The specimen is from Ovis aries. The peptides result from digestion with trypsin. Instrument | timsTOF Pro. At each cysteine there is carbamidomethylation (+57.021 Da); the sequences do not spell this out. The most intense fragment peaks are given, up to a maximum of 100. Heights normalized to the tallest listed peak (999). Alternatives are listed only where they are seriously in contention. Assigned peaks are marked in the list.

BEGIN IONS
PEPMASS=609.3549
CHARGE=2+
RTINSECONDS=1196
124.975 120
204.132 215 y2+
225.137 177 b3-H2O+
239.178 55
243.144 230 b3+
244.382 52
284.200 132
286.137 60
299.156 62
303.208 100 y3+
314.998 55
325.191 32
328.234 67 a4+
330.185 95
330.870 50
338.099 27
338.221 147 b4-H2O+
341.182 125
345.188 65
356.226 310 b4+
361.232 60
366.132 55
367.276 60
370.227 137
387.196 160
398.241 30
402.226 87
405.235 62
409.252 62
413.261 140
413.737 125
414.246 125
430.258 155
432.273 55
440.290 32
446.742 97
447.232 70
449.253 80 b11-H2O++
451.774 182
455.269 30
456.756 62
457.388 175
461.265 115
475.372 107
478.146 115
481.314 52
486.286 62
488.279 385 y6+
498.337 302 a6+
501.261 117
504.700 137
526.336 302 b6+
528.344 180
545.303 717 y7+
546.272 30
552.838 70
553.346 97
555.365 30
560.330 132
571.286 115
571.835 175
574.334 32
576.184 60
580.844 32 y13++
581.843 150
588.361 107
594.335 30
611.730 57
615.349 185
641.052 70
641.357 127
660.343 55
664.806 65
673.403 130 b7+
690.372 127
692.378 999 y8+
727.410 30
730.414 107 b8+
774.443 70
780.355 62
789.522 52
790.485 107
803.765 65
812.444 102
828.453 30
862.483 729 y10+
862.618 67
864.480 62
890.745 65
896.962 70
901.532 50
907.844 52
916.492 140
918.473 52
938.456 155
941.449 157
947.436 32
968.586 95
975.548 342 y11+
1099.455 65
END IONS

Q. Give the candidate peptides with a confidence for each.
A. GGKIGLFGGAGVGK (very high)

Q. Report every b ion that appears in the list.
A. b3, b4, b6, b7 and b8.

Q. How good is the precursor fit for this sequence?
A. The theoretical value, m/z 609.3537, yields a relative error of +2.0 ppm.